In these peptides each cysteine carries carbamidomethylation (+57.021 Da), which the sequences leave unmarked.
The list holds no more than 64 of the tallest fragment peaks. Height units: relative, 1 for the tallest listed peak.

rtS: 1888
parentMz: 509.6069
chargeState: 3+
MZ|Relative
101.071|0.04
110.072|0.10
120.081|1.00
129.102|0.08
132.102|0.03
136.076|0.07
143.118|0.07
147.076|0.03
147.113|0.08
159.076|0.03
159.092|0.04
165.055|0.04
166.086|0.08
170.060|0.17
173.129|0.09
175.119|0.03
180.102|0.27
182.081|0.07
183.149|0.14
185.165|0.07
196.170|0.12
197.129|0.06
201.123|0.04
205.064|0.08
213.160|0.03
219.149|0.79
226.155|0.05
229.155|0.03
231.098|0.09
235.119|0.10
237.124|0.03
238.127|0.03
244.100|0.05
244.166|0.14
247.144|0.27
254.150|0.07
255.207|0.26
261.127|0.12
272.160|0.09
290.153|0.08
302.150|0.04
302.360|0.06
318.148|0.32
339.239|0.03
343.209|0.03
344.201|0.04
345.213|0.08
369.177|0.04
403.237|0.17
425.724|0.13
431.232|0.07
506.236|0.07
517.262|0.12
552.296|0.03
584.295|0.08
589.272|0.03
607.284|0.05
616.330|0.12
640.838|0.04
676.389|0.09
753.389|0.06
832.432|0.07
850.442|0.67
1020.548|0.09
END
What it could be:
#1 FVIM(+15.99)GIPHVGDTPK (near certain)
PTMs: oxidation on M4 | Formula: C70H111N17O19S | Precursor mass error: +1.7 ppm | Intensity explained: 65% | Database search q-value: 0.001 | Stretches of unproven order: F1-V2, G5-I6, G10-D11
Fragment annotation:
mz,ion
110.07,H immonium
120.08,F immonium
129.10,y1-H2O
147.11,y1
185.17,internal VI-CO
205.06,internal M(+15.99)G
213.16,internal VI
219.15,a2
226.16,y2-H2O
235.12,internal PH
244.17,y2
247.14,b2
261.13,internal IM(+15.99)
318.15,internal IM(+15.99)G
345.21,y3
425.72,y8(2+)
431.23,internal IM(+15.99)GI
506.24,internal PHVGD
517.26,y5
552.30,y11-CH4SO(2+)
584.30,y11(2+)
607.28,internal PHVGDT
616.33,y6
640.84,y12(2+)
753.39,y7
832.43,y8-H2O
850.44,y8
1020.55,y10

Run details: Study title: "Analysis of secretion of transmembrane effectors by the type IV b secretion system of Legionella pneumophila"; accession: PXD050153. The biological material was derived from Legionella pneumophila. Cleaved with trypsin. Instrument and fragmentation method: Q Exactive, HCD.